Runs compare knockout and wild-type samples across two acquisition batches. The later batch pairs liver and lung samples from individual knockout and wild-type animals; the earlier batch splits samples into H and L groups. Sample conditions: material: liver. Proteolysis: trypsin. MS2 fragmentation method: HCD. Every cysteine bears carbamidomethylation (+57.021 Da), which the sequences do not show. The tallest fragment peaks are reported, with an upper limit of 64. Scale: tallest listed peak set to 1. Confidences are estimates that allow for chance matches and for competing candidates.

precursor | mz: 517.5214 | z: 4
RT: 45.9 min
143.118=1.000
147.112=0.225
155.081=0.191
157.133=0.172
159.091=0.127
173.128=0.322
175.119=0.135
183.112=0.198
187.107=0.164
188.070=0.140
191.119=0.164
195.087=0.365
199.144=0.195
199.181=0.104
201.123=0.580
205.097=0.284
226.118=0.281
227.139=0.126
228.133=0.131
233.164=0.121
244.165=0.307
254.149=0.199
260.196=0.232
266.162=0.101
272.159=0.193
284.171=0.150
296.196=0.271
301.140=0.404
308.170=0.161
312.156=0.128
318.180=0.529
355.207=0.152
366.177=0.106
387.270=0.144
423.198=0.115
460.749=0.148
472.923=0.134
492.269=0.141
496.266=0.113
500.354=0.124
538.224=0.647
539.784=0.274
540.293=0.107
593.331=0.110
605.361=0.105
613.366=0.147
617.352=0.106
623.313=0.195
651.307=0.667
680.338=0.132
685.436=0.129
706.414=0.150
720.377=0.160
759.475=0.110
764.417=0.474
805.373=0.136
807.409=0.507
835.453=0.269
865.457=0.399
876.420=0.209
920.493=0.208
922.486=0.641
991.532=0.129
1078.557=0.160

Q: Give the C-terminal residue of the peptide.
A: K (lysine).

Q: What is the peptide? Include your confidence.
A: GHLDDLPGALSALSDLHAHK
How sure: almost certain
Lower-ranked matches: none

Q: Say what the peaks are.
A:
y1+: 147.112
y2+: 284.171
y3+: 355.207
y4+: 492.269
y6+: 720.377
y7+: 807.409
y8+: 920.493
y8++: 460.749
y9+: 991.532
y9++: 496.266
y10+: 1078.557
y10++: 539.784
y14+++: 472.923
b2+: 195.087
b3+: 308.170
b4+: 423.198
b5+: 538.224
b6+: 651.307
b9+: 876.420
y2-H2O+: 266.162
a6+: 623.313
PGA internal: 226.118
ALS-H2O internal: 254.149
ALS internal: 272.159
HLD internal: 366.177